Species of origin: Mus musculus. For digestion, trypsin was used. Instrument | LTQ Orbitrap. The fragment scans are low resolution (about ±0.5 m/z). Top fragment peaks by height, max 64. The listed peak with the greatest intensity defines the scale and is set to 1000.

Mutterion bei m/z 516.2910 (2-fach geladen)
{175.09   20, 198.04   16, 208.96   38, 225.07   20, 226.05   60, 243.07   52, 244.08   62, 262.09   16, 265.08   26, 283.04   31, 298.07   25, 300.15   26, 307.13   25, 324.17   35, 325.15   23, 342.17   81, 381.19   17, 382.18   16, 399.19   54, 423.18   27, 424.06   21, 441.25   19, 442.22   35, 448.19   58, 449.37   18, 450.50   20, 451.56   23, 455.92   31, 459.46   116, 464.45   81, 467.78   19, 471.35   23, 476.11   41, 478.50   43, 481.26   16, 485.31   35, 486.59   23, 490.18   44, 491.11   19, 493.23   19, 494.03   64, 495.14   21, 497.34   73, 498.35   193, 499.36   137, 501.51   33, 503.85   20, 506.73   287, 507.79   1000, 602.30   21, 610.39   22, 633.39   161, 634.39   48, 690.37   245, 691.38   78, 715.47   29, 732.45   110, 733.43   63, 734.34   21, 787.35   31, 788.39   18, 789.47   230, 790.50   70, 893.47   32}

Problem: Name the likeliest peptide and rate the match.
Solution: NKVGK(+57.02)WSR [0.90]

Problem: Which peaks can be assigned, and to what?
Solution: 175.09 [y1] | 262.09 [y2] | 448.19 [y3] | 633.39 [y4] | 690.37 [y5] | 789.47 [y6] | 459.46 [y7++] | 243.07 [b2] | 342.17 [b3] | 399.19 [b4] | 244.08 [y2-H2O] | 225.07 [b2-H2O] | 226.05 [b2-NH3] | 324.17 [b3-H2O] | 381.19 [b4-H2O] | 449.37 [y3 iso1] | 634.39 [y4 iso1] | 691.38 [y5 iso1] | 790.50 [y6 iso1]